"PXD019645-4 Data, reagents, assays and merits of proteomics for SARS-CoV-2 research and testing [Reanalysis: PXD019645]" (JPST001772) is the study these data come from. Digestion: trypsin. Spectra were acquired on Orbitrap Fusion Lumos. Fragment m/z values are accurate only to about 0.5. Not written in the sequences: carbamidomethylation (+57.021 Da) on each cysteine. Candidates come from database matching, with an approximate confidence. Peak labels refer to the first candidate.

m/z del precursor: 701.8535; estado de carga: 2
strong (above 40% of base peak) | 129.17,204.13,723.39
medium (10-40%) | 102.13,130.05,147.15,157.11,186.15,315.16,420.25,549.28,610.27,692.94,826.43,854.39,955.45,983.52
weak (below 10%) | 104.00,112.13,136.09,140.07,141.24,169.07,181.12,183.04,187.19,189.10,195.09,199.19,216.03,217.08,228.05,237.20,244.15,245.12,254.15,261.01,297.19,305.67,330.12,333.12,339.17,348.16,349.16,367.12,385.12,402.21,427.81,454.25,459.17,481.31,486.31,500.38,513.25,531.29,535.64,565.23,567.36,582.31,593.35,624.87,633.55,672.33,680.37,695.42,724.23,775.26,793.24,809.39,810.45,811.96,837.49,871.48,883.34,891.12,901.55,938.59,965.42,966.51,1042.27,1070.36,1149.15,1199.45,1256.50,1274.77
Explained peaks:
mz,ion
147.15,y1
204.13,y2
333.12,y3
420.25,y4
549.28,y5
680.37,y6
254.15,b2
367.12,b3
481.31,b4
610.27,b5
723.39,b6
854.39,b7
983.52,b8
1199.45,b10
186.15,y2-H2O
315.16,y3-H2O
402.21,y4-H2O
531.29,y5-H2O
593.35,b5-NH3
837.49,b7-NH3
966.51,b8-NH3
129.17,a1
339.17,a3
582.31,a5
695.42,a6
826.43,a7
955.45,a8
692.94,p-H2O 2+
104.00,immonium M
724.23,b6 isotope
Ranked matches:
1) RPLNELMESEGK: 0.99
Mods: none; Chemical formula: C58H99N17O21S; Calculated mass: 1401.6922 Da; Cleavages seen: 10 of 11; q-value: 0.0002; Residues the ladder does not order: R1-P2